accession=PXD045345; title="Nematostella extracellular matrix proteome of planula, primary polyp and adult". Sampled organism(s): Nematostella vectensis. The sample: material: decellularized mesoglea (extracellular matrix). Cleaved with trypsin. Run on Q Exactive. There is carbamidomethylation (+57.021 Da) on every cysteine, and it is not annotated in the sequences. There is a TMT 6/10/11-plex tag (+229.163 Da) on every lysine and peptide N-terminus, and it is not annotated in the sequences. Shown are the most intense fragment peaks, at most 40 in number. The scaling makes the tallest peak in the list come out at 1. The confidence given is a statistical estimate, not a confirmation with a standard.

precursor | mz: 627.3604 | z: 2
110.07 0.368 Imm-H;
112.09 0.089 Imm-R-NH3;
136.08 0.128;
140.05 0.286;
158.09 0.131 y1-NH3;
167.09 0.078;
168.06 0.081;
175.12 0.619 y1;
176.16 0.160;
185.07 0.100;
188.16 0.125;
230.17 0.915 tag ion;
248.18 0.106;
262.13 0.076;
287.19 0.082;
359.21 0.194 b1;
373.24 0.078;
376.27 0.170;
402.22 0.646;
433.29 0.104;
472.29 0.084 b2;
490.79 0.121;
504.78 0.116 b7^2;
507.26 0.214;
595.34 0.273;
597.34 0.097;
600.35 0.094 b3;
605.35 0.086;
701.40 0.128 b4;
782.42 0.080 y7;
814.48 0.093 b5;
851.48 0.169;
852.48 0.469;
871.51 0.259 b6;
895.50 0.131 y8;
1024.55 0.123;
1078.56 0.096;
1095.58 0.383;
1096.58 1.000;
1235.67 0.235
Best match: ELQTLGHAR (0.99)
PTMs: only the fixed ones; Molecular formula: C51[13C]4H93N16[15N]O16; Precursor mass error: -2.3 ppm; Intensity explained: 38%; Backbone bonds with an ion: 8 of 8; Organism: Nematostella vectensis; Precursor neutral mass: 1252.706 Da